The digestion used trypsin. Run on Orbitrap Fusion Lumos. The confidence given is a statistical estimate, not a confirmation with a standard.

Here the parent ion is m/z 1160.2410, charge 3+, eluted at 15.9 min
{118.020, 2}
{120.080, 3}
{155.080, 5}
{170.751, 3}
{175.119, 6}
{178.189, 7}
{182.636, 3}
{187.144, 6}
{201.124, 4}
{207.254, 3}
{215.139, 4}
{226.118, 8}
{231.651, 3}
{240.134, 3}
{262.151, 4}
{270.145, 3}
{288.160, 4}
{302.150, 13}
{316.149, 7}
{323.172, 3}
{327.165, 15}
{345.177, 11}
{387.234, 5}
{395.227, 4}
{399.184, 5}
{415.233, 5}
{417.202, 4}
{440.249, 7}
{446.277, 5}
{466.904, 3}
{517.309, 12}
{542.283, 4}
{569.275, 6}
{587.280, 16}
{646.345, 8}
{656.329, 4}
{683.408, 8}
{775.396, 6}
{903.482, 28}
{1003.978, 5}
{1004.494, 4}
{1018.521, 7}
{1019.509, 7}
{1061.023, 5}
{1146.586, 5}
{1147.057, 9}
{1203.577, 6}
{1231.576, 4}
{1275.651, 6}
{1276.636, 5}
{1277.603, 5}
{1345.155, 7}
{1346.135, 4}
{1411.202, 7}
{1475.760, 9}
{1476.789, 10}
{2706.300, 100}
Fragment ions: imm(F) at 120.080, internal-PG at 155.080, y1 at 175.119, internal-TL-CO at 187.144, internal-VT at 201.124, internal-TL at 215.139, b3-H2O at 226.118, y2 at 262.151, internal-PGF at 302.150, internal-LSD at 316.149, b4-H2O at 327.165, b4 at 345.177, internal-LPGF at 415.233, b5-H2O at 440.249, y4 at 446.277, y5 at 517.309, internal-PGFLGD at 587.280, y6 at 646.345, y7 at 775.396, y8 at 903.482, y18^2 at 1003.978, y9 at 1018.521, y11 at 1275.651, y23^2 at 1276.636, y25-NH3^2 at 1345.155, y13 at 1475.760, y25 at 2706.300
Interpretation: GSVTLSDLPGFLGDLASEEDSIEKDKEEAAISR, probable
Modifications: none
Mass error: +0.4 ppm
Share of listed intensity explained: 68%
Backbone bonds with an ion: 14 of 32
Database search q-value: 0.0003
Neutral mass: 3477.701 Da
Order taken from the database: G1-T4, L5-L8, P9-G10, F11-L15, A16-D20, S21-I22, E23-K24, A30-I31